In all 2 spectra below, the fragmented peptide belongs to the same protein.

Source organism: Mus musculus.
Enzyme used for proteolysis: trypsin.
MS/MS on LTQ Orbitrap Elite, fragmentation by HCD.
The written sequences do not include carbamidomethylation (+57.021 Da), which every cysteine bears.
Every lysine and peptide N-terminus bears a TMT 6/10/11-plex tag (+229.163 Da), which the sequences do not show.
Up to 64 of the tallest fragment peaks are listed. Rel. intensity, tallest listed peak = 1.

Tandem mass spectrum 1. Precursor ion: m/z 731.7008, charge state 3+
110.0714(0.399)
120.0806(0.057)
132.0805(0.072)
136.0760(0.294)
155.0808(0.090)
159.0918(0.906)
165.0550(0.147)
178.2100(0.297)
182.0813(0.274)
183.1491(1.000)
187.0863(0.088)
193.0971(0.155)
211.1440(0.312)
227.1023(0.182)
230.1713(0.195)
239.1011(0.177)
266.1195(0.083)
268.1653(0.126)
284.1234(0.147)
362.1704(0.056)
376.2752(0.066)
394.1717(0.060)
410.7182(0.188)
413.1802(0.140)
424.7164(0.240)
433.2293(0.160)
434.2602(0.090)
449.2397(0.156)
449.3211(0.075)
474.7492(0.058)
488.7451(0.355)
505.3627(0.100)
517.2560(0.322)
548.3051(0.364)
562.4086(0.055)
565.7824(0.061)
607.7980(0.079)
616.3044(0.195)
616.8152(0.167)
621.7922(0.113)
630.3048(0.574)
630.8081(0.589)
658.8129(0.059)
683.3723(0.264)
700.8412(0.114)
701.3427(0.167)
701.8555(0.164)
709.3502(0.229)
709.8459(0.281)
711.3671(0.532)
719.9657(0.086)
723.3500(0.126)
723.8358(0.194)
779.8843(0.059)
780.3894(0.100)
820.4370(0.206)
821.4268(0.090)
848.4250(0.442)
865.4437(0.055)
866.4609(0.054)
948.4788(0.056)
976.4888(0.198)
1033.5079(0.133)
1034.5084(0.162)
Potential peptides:
- GFNYHQGPEWLWPIGY | 90%
Peak annotations:
183.1491	PI-CO internal
159.0918	immonium W
630.8081	b9++ 13C
630.3048	b9++
711.3671	b4
848.4250	b5
110.0714	immonium H
548.3051	b3
488.7451	b6++
517.2560	b7++
211.1440	PI internal
136.0760	immonium Y
182.0813	y1
683.3723	a4
424.7164	b5++
976.4888	b6
230.1713	whole tag
227.1023	PE internal
239.1011	y2
1034.5084	b7 13C
449.2397	y4
284.1234	GPE internal
413.1802	PEW internal
1033.5079	b7
268.1653	PIG internal
723.3500	b10++
621.7922	b9-NH3++
780.3894	b11++ 13C
155.0808	GP internal
434.2602	b2
565.7824	b8++
779.8843	b11++
120.0806	immonium F

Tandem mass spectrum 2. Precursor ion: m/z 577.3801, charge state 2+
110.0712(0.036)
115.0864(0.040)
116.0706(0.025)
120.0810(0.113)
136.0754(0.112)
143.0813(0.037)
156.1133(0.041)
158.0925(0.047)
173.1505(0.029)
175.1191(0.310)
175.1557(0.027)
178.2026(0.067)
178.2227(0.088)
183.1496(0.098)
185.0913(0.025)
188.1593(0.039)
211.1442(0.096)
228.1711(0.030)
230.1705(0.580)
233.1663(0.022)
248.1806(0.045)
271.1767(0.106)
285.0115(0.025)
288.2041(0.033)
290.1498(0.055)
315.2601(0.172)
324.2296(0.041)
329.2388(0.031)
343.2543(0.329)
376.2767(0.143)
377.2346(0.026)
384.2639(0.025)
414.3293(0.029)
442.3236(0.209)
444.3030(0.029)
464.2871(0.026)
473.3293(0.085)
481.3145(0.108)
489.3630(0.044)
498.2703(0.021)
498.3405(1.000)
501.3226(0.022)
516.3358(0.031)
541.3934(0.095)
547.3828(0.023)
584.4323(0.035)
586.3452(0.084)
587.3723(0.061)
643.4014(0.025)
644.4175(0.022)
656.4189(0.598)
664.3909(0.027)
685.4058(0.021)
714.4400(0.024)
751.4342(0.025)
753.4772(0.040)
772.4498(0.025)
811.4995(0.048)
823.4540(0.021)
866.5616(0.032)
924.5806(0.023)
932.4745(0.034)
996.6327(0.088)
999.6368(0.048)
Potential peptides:
- IVVDPILR | 99%
Peak annotations:
498.3405	y4
656.4189	b4
230.1705	whole tag
343.2543	b1
175.1191	y1
442.3236	b2
315.2601	a1
481.3145	y4-NH3
271.1767	y2-NH3
183.1496	PI-CO internal
211.1442	PI internal
541.3934	b3
811.4995	y7
158.0925	y1-NH3
324.2296	PIL internal
753.4772	b5
288.2041	y2
866.5616	b6
414.3293	a2
384.2639	y3-NH3

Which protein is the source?
Glycogen debranching enzyme (Agl, F8VPN4).